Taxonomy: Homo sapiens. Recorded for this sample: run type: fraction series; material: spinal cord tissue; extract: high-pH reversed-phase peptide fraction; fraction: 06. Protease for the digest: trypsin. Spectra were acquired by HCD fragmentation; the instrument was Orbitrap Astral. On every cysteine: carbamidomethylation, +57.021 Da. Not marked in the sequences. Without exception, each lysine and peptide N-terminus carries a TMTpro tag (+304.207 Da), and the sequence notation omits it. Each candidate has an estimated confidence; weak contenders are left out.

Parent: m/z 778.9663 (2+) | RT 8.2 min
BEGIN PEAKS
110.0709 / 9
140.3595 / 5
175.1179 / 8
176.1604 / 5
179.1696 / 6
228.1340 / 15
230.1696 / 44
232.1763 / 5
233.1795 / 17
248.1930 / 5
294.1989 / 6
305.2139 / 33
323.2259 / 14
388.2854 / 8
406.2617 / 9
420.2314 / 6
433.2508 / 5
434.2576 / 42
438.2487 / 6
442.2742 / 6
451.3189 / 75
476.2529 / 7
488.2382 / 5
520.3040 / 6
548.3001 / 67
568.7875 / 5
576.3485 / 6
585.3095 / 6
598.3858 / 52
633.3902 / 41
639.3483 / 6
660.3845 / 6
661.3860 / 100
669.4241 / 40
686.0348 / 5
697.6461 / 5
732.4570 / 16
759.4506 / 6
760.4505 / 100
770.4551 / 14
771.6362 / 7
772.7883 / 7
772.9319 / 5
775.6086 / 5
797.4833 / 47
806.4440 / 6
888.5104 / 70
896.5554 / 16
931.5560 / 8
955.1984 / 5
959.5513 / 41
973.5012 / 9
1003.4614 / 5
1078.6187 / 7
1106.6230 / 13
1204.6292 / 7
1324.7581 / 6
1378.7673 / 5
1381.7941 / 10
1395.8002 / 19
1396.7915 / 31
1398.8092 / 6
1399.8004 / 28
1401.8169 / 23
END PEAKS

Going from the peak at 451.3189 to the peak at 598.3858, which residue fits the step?
The interval measures 147.0669 and matches phenylalanine (F), residue mass 147.0684.

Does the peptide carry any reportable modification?
Nope.

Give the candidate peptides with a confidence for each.
ENLVQAFK [confident]

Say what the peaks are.
m/z 228.1340: int(NL)
m/z 305.2139: cleaved tag
m/z 406.2617: a1
m/z 434.2576: b1
m/z 451.3189: y1
m/z 520.3040: a2
m/z 548.3001: b2
m/z 598.3858: y2
m/z 633.3902: a3
m/z 661.3860: b3
m/z 669.4241: y3
m/z 732.4570: a4
m/z 760.4505: b4
m/z 770.4551: parent-NH3^2
m/z 797.4833: y4
m/z 888.5104: b5
m/z 896.5554: y5
m/z 931.5560: a6
m/z 959.5513: b6
m/z 1078.6187: a7
m/z 1106.6230: b7

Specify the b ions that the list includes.
b1, b2, b3, b4, b5, b6 and b7.

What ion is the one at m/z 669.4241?
Assignment for m/z 669.4241: y3, i.e. the last 3 residues (AFK), charge 1+.